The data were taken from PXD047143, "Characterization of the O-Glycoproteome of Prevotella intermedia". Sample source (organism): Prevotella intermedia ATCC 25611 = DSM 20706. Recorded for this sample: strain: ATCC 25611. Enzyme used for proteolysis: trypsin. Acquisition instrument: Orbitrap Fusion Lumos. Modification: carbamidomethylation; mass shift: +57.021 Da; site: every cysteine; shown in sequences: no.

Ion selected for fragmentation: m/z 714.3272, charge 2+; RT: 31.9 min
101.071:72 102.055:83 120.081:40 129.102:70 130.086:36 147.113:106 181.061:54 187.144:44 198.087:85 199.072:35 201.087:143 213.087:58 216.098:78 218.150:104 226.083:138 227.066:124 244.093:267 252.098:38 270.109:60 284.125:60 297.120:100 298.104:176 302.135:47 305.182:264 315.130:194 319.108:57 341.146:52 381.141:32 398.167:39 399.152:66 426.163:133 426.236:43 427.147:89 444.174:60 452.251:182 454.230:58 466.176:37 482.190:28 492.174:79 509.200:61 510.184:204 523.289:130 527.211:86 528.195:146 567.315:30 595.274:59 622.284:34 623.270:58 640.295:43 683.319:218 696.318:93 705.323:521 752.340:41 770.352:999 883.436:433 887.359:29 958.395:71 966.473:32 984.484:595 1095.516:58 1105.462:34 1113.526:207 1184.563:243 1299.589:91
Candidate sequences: {"QDAETISCAFSAK": "99%"}
Formula: C59H94N16O23S
Precursor error: +0.0 ppm
Explained intensity: 84%
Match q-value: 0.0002
Observed mass: 1426.640 Da
Fragment assignments:
- 147.11: y(1)
- 218.15: y(2)
- 305.18: y(3)
- 452.25: y(4)
- 523.29: y(5)
- 683.32: y(6)
- 770.35: y(7)
- 883.44: y(8)
- 984.48: y(9)
- 1113.53: y(10)
- 1184.56: y(11)
- 1299.59: y(12)
- 244.09: b(2)
- 315.13: b(3)
- 444.17: b(4)
- 129.10: y(1)-H2O
- 130.09: y(1)-NH3
- 752.34: y(7)-H2O
- 966.47: y(9)-H2O
- 1095.52: y(10)-H2O
- 226.08: b(2)-H2O
- 227.07: b(2)-NH3
- 297.12: b(3)-H2O
- 298.10: b(3)-NH3
- 426.16: b(4)-H2O
- 427.15: b(4)-NH3
- 527.21: b(5)-H2O
- 528.20: b(5)-NH3
- 640.30: b(6)-H2O
- 887.36: b(8)-H2O
- 958.40: b(9)-H2O
- 1105.46: b(10)-H2O
- 101.07: a(1)
- 216.10: a(2)
- 705.32: parent-H2O²⁺
- 201.09: internal AE
- 284.13: internal AET-H2O
- 302.14: internal AET
- 319.11: internal SCA
- 466.18: internal SCAF
- 102.06: Imm-E
- 120.08: Imm-F